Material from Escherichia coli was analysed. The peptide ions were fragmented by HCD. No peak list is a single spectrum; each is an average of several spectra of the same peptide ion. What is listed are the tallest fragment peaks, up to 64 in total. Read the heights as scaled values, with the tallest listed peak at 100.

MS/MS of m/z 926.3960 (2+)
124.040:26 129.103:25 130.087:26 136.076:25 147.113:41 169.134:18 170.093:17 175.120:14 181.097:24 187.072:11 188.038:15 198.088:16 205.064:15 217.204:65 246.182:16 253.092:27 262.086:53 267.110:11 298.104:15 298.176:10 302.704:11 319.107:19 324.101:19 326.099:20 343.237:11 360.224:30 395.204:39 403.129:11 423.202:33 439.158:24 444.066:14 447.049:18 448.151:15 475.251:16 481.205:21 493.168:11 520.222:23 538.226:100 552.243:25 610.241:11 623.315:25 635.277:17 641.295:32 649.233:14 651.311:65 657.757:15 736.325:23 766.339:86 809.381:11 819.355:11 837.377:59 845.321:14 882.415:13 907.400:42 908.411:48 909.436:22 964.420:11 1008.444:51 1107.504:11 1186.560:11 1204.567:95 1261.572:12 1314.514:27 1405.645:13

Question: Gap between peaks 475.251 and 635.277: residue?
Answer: The distance between the peaks is 160.026, which fits the residue mass of cysteine (C) with carbamidomethylation, 160.031.

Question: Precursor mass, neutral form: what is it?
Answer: 1850.777 Da, obtained as 2 × (m/z − 1.00728).

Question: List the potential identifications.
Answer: GM(ox)GES(prop)NPVTGNTC(cam)DNVK
Probability correct: 99%

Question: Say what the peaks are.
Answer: {"y1": 147.113, "y2": 246.182, "y3": 360.224, "y4": 475.251, "y5": 635.277, "y6": 736.325, "y8": 907.400, "y9": 1008.444, "y10": 1107.504, "y11": 1204.567, "b2": 205.064, "b3": 262.086, "y1-H2O": 129.103, "y1-NH3": 130.087, "y11-H2O": 1186.560, "b3-CH4SO": 198.088, "PVT internal": 298.176, "y8 isotope": 908.411}

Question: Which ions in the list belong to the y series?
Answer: y1, y2, y3, y4, y5, y6, y8, y9, y10 and y11.

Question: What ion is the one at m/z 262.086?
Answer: The identity of the m/z 262.086 peak is b3: the first 3 residues (GMG), charge 1+.

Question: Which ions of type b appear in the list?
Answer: b2 and b3.

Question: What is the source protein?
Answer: Outer membrane protein A (ompA, P0A910), residues 299 to 315.